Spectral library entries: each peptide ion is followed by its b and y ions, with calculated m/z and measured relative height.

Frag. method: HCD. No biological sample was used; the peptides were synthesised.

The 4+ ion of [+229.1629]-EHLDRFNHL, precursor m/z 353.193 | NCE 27
132.102(16) <y1+>
248.639(13) <b2++>
269.161(4) <y2+>
294.166(2) <b5+++>
305.182(2) <b3++>
343.189(2) <b6+++>
343.690(3) <y5++>
351.186(5) <y8+++>
359.213(37) <b1+>
362.695(4) <b4++>
381.203(19) <b7+++>
383.204(2) <y3+>
401.204(15) <y6++>
426.890(8) <b8+++>
440.746(8) <b5++>
457.746(19) <y7++>
496.272(21) <b2+>
514.280(4) <b6++>
526.275(2) <y8++>
571.301(100) <b7++>
724.383(3) <b4+>
801.400(1) <y6+>

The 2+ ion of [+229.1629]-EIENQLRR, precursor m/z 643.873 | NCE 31
175.119(100) <y1+>
359.213(11) <b1+>
464.770(11) <y7++>
472.297(5) <b2+>
556.817(21) <b7++>
601.339(16) <b3+>
686.406(11) <y5+>
843.441(5) <b5+>
928.532(5) <y7+>
956.525(5) <b6+>
1112.626(63) <b7+>

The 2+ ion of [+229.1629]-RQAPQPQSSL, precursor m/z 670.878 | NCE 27
219.134(7) <y2+>
306.166(6) <y3+>
386.271(11) <b1+>
405.743(28) <b5++>
454.269(9) <b6++>
514.330(8) <b2+>
518.298(72) <b7++>
531.277(100) <y5+>
561.815(71) <b8++>
585.367(29) <b3+>
605.331(83) <b9++>
682.420(4) <b4+>
756.389(16) <y7+>
810.478(72) <b5+>
827.426(4) <y8+>
1035.590(8) <b7+>

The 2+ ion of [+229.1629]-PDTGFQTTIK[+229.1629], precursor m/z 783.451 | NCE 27
376.276(68) <y1+>
442.250(100) <b2+>
489.360(15) <y2+>
543.298(14) <b3+>
590.407(12) <y3+>
600.319(7) <b4+>
691.455(14) <y4+>
747.387(12) <b5+>
819.514(9) <y5+>
875.446(9) <b6+>
966.582(3) <y6+>
976.494(4) <b7+>
1023.604(9) <y7+>
1077.541(6) <b8+>
1124.651(29) <y8+>
1190.625(11) <b9+>
1239.678(2) <y9+>

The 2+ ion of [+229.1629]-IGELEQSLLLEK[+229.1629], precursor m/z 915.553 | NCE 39
343.254(57) <b1+>
376.276(100) <y1+>
400.276(23) <b2+>
505.318(54) <y2+>
529.318(84) <b3+>
618.402(54) <y3+>
642.402(34) <b4+>
731.486(38) <y4+>
771.445(49) <b5+>
844.570(17) <y5+>
899.504(32) <b6+>
931.603(24) <y6+>
986.536(39) <b7+>
1059.661(14) <y7+>
1099.620(34) <b8+>
1188.704(12) <y8+>
1212.704(30) <b9+>
1301.788(12) <y9+>
1325.788(15) <b10+>
1430.830(2) <y10+>
1454.830(9) <b11+>
1487.852(15) <y11+>

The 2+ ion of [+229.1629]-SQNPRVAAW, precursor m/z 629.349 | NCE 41
205.097(26) <y1+>
276.134(11) <y2+>
317.202(18) <b1+>
406.732(26) <b5++>
445.261(32) <b2+>
456.267(2) <b6++>
491.785(6) <b7++>
527.304(2) <b8++>
559.304(100) <b3+>
602.341(4) <y5+>
656.357(8) <b4+>
699.394(29) <y6+>
813.437(8) <y7+>
941.495(7) <y8+>

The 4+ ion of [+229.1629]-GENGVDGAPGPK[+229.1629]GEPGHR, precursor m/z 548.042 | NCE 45
175.119(29) <y1+>
233.630(2) <y4++>
287.192(7) <b1+>
312.178(11) <y2+>
369.199(2) <y3+>
416.234(26) <b2+>
420.905(1) <y10+++>
466.252(51) <y4+>
505.291(4) <y7++>
530.277(28) <b3+>
553.817(12) <y8++>
582.328(19) <y9++>
587.299(100) <b4+>
595.295(1) <y5+>
630.854(37) <y10++>
652.316(6) <y6+>
686.367(9) <b5+>
694.883(4) <y12++>
752.397(3) <y13++>
801.394(18) <b6+>
830.442(1) <y15++>
858.415(24) <b7+>
929.453(4) <b8+>
1163.648(1) <y9+>

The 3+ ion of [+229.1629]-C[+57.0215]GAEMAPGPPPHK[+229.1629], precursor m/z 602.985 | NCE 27
257.171(2) <y2++>
305.697(8) <y3++>
354.224(23) <y4++>
376.276(9) <y1+>
402.750(75) <y5++>
431.261(7) <y6++>
479.787(100) <y7++>
513.335(8) <y2+>
515.306(5) <y8++>
518.259(2) <b3+>
580.826(3) <y9++>
610.387(32) <y3+>
647.302(17) <b4+>
707.440(37) <y4+>
716.339(2) <b12++>
778.343(20) <b5+>
804.493(7) <y5+>
849.380(47) <b6+>
861.514(8) <y6+>
958.567(6) <y7+>
1003.454(30) <b8+>

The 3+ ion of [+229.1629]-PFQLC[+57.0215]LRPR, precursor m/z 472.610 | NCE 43
175.119(74) <y1+>
271.182(9) <y4++>
272.172(71) <y2+>
327.223(10) <b1+>
428.273(4) <y3+>
471.769(4) <y7++>
474.291(100) <b2+>
541.357(6) <y4+>
602.350(57) <b3+>
701.388(7) <y5+>
715.434(10) <b4+>
814.472(7) <y6+>
875.465(3) <b5+>
942.530(5) <y7+>
1089.599(7) <y8+>

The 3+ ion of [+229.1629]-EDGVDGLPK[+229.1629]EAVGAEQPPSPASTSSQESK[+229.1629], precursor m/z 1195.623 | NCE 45
359.213(32) <b1+>
376.276(31) <y1+>
463.308(51) <y2+>
474.240(86) <b2+>
531.261(30) <b3+>
592.350(21) <y3+>
630.330(23) <b4+>
685.390(13) <b9++>
720.409(15) <y4+>
745.357(100) <b5+>
749.911(40) <b10++>
766.394(4) <y13++>
785.430(31) <b11++>
802.378(72) <b6+>
807.441(29) <y5+>
834.964(9) <b12++>
863.475(20) <b13++>
894.473(28) <y6+>
898.993(7) <b14++>
915.462(52) <b7+>
963.515(8) <b15++>
995.521(11) <y7+>
1082.553(24) <y8+>
1153.590(11) <y9+>
1250.643(25) <y10+>
1337.675(8) <y11+>
1434.727(6) <y12+>